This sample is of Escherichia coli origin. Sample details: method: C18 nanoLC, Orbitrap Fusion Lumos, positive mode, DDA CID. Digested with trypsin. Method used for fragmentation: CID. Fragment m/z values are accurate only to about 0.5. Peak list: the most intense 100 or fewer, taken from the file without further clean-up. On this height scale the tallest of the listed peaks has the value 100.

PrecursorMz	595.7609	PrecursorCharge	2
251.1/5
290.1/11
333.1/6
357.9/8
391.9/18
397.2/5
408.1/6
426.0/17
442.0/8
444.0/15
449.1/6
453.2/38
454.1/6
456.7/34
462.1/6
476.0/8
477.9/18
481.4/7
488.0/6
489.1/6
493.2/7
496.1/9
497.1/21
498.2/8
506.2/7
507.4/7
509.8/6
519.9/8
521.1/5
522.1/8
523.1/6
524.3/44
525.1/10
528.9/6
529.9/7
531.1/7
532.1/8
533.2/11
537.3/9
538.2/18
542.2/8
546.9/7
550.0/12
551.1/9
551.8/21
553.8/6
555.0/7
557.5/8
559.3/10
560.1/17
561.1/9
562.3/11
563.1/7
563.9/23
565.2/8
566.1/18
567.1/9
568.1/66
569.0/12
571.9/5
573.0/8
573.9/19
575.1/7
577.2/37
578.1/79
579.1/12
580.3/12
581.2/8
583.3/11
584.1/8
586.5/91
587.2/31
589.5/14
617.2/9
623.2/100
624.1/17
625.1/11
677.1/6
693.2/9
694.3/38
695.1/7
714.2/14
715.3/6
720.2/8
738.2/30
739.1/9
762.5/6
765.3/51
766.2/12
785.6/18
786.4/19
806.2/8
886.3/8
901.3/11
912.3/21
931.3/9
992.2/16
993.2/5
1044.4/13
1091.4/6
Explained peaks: 290.1 -> y2; 453.2 -> y3; 566.1 -> y4; 623.2 -> y5; 694.3 -> y6; 765.3 -> y7; 912.3 -> y8; 456.7 -> y8++; 538.2 -> y9++; 426.0 -> b3; 497.1 -> b4; 568.1 -> b5; 738.2 -> b7; 901.3 -> b8; 408.1 -> b3-H2O; 720.2 -> b7-H2O; 251.1 -> a2; 586.5 -> parent-H2O++; 454.1 -> y3 M+1; 498.2 -> b4 M+1; 569.0 -> b5 M+1; 624.1 -> y5 M+1; 695.1 -> y6 M+1; 739.1 -> b7 M+1; 766.2 -> y7 M+1
Best candidate: DYM[Oxidation]AAGLYDR
Estimated confidence: 0.99
Mass error: -0.1 ppm
Matched intensity: 43%
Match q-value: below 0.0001
From protein: Lipopolysaccharide assembly protein B (lapB, P0AB60)
Precursor neutral mass: 1189.507 Da